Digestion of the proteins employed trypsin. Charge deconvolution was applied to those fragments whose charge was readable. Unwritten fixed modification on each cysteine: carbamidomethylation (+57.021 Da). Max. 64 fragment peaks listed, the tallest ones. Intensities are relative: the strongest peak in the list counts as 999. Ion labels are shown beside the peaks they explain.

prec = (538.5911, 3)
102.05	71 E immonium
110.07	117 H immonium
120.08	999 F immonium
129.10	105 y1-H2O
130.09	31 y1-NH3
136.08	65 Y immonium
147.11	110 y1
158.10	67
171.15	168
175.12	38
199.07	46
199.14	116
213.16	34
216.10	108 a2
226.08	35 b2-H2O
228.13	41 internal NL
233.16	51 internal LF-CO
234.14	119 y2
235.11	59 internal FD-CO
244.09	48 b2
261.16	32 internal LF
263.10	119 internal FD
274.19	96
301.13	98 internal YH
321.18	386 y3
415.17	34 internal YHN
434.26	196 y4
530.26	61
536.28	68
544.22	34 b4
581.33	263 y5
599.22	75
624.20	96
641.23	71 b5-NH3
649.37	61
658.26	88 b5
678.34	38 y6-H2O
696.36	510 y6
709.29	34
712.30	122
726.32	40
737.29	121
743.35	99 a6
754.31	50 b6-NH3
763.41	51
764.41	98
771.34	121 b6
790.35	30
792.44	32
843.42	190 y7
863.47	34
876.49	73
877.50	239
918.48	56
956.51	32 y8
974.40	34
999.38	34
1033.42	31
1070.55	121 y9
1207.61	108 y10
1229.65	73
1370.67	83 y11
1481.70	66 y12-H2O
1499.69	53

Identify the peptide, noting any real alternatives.
1. NEYHNLFDFISSK - almost certain

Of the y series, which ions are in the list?
y1, y2, y3, y4, y5, y6, y7, y8, y9, y10 and y11.